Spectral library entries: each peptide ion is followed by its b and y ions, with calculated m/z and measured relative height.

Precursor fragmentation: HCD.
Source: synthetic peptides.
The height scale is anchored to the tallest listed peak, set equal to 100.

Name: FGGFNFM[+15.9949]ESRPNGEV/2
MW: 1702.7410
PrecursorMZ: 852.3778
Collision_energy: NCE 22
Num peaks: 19
262.119 14 b3
515.246 65 y5
523.230 21 b5
648.288 10 y11^2
670.298 10 b6
671.347 23 y6
700.806 15 b12^2
721.822 13 y12^2
750.333 19 y13^2
758.379 26 y7
778.844 15 y14^2
793.838 100 b14^2
887.422 28 y8
946.376 11 b8
1033.408 10 b9
1034.457 38 y9
1181.526 37 y10
1189.510 54 b10
1295.568 23 y11

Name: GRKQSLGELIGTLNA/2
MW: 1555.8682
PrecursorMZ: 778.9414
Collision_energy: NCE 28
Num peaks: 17
204.098 37 y2
317.182 18 y3
342.225 12 b3
475.251 17 y5
485.277 24 b9^2
541.819 27 b10^2
570.330 15 b11^2
620.854 65 b12^2
670.399 15 b6
677.396 70 b13^2
734.418 100 b14^2
856.464 21 b8
969.548 34 b9
1082.632 78 b10
1139.653 16 b11
1240.701 12 b12
1353.785 19 b13

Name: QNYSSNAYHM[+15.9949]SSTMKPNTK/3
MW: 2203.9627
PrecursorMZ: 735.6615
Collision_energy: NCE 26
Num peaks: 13
147.113 4 y1
243.109 29 b2
406.172 9 b3
459.256 7 y4
639.302 18 y11^2
720.834 19 y12^2
756.353 19 y13^2
813.374 28 y14^2
856.890 60 y15^2
900.406 100 y16^2
981.938 89 y17^2
1029.936 8 b18^2
1038.959 21 y18^2

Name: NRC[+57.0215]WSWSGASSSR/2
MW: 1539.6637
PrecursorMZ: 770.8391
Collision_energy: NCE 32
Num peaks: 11
175.119 100 y1
271.151 41 b2
431.182 40 b3
436.215 29 y4
564.274 42 y6
651.306 74 y7
837.385 53 y8
890.373 26 b6
924.417 91 y9
1110.496 51 y10
1270.527 95 y11

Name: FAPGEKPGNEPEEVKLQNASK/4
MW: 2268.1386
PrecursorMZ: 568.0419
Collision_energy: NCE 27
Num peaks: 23
147.113 3 y1
219.113 16 b2
234.145 1 y2
394.735 1 y7^2
414.894 1 y11^3
419.225 1 y4
444.269 5 y8^2
508.790 1 y9^2
547.281 3 y15^3
547.283 3 y5
573.312 1 y10^2
589.979 1 y16^3
621.838 11 y11^2
632.994 1 y17^3
652.001 10 y18^3
660.367 3 y6
679.341 3 b19^3
684.352 100 y19^3
708.031 4 y20^3
708.352 4 b20^3
788.462 2 y7
820.418 10 y15^2
977.497 1 y18^2

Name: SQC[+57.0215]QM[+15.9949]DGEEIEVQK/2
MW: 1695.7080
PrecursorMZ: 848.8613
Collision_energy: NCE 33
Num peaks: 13
147.113 34 y1
216.098 41 b2
275.171 62 y2
374.240 78 y3
376.129 10 b3
503.282 100 y4
616.366 27 y5
745.409 49 y6
874.452 14 y7
931.473 74 y8
1046.500 60 y9
1081.356 17 b9
1193.535 47 y10

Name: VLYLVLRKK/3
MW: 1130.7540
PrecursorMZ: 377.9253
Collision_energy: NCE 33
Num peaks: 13
147.113 5 y1
213.160 12 b2
275.208 4 y2
322.234 6 y5^2
376.223 3 b3
378.776 15 y6^2
431.309 9 y3
460.308 14 y7^2
516.850 4 y8^2
544.393 46 y4
643.461 100 y5
756.545 71 y6
919.609 14 y7

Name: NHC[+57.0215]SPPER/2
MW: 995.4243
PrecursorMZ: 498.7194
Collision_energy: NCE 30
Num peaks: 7
175.119 13 y1
252.109 74 b2
412.140 14 b3
441.698 30 y7^2
498.267 29 y4
585.299 45 y5
745.330 100 y6

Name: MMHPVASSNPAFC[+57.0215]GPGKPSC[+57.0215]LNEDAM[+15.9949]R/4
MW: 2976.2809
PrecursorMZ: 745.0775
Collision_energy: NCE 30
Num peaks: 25
393.191 12 y3
400.147 15 b3
478.210 15 b9^2
508.218 11 y4
526.736 19 b10^2
562.255 16 b11^2
596.268 4 b5
604.755 10 y10^2
637.261 10 y5
667.305 13 b6
674.966 27 y18^3
745.840 84 y13^2
751.304 17 y6
754.337 5 b7
774.351 64 y14^2
841.370 6 b8
854.366 59 y15^2
864.388 6 y7
927.900 91 y16^2
955.412 100 b9
963.419 10 y17^2
1011.945 14 y18^2
1123.502 25 b11
1208.503 53 y10
1270.571 6 b12

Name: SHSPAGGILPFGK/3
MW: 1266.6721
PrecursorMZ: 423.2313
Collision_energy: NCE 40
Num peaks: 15
147.113 28 y1
204.134 71 y2
205.095 3 b4^2
224.631 17 y4^2
225.098 63 b2
269.124 5 b6^2
281.173 2 y5^2
312.130 54 b3
351.203 57 y3
409.183 3 b4
448.255 100 y4
480.220 2 b5
561.340 20 y5
594.263 36 b7
707.347 12 b8

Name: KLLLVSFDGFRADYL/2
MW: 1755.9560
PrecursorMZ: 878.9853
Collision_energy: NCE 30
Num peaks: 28
132.102 1 y1
242.186 15 b2
295.165 4 y2
355.270 31 b3
468.354 38 b4
567.423 45 b5
637.330 6 y5
638.874 4 b11^2
654.455 9 b6
674.393 2 b12^2
731.906 29 b13^2
758.396 1 y13^2
784.399 3 y6
801.523 5 b7
813.438 16 b14^2
814.938 1 y14^2
841.420 48 y7
916.550 11 b8
956.447 18 y8
973.572 1 b9
1103.516 25 y9
1120.640 1 b10
1190.548 100 y10
1289.616 54 y11
1402.700 23 y12
1462.805 1 b13
1515.784 9 y13
1628.868 1 y14

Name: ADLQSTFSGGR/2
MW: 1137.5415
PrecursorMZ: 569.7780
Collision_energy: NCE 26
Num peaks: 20
175.119 2 y1
187.071 6 b2
232.140 2 y2
289.162 9 y3
300.155 16 b3
312.659 1 y6^2
376.194 17 y4
420.204 9 y8^2
428.214 10 b4
476.746 12 y9^2
515.246 5 b5
523.262 23 y5
534.259 2 y10^2
616.294 1 b6
624.310 30 y6
711.342 100 y7
763.362 1 b7
839.401 35 y8
952.485 5 y9
1067.512 1 y10

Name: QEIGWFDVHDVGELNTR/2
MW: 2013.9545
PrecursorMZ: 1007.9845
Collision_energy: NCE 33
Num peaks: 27
175.119 23 y1
258.108 32 b2
276.167 3 y2
371.193 10 b3
390.210 11 y3
428.214 11 b4
503.294 16 y4
520.760 17 y9^2
570.294 8 y10^2
614.275 3 b10^2
614.293 3 b5
627.807 3 y11^2
632.336 8 y5
689.358 50 y6
701.341 28 y12^2
788.426 68 y7
794.381 9 y13^2
822.892 29 y14^2
876.389 3 b7
879.434 23 y15^2
903.453 60 y8
943.955 4 y16^2
1040.512 100 y9
1139.580 41 y10
1254.607 47 y11
1401.676 41 y12
1644.776 15 y14

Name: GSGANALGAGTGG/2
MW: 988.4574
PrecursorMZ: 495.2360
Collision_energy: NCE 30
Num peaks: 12
133.061 100 y2
145.061 15 b2
202.082 10 b3
234.108 25 y3
273.119 52 b4
291.130 16 y4
419.188 40 y6
458.199 12 b6
532.273 29 y7
571.283 11 b7
628.305 11 b8
699.342 9 b9